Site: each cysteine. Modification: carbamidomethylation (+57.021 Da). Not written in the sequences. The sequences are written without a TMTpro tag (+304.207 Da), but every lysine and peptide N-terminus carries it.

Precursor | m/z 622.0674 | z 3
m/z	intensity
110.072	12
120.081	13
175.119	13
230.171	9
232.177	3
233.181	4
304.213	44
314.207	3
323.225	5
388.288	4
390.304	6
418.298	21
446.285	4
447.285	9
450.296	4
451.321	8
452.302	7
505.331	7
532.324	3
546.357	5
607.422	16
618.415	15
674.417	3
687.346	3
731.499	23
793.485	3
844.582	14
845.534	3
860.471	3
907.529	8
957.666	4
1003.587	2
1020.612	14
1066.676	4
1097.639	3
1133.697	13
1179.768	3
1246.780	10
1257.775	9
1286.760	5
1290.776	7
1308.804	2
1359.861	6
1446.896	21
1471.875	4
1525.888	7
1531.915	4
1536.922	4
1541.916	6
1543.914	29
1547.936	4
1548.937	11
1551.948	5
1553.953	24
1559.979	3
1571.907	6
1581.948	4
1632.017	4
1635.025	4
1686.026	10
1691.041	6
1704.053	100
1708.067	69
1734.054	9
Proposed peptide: ISLLILNADKR (prob. 0.99)
Mods: only the fixed ones
Chemical formula: C72[13C]14H152N18[15N]4O22
Bonds covered: 9 of 10
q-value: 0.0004
From protein: Endothelin-converting enzyme 1 (ECE1, A0A9F2WJ30)
Protein positions: 424-434
Stretches of unproven order: A8-D9
Fragment ions:
| m/z | ion |
|---|---|
| 175.119 | y1 |
| 304.213 | y2++ |
| 314.207 | internal-SLL |
| 390.304 | a1 |
| 418.298 | b1 |
| 505.331 | b2 |
| 607.422 | y2 |
| 618.415 | b3 |
| 731.499 | b4 |
| 793.485 | y4 |
| 844.582 | b5 |
| 845.534 | b10++ |
| 907.529 | y5 |
| 957.666 | b6 |
| 1003.587 | y6-NH3 |
| 1020.612 | y6 |
| 1133.697 | y7 |
| 1246.780 | y8 |
| 1257.775 | b9 |
| 1359.861 | y9 |
| 1446.896 | y10 |

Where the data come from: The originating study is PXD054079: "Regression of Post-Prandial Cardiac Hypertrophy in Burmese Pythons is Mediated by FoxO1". Origin (species): Python bivittatus. Conditions of this sample: material: heart ventricle tissue; mixed: pooled feeding timepoints (TMT multiplex). The peptides come from proteins digested with trypsin. Instrument = Q Exactive HF-X. Processing: isotope clusters collapsed and converted to charge 1; other peaks left as measured.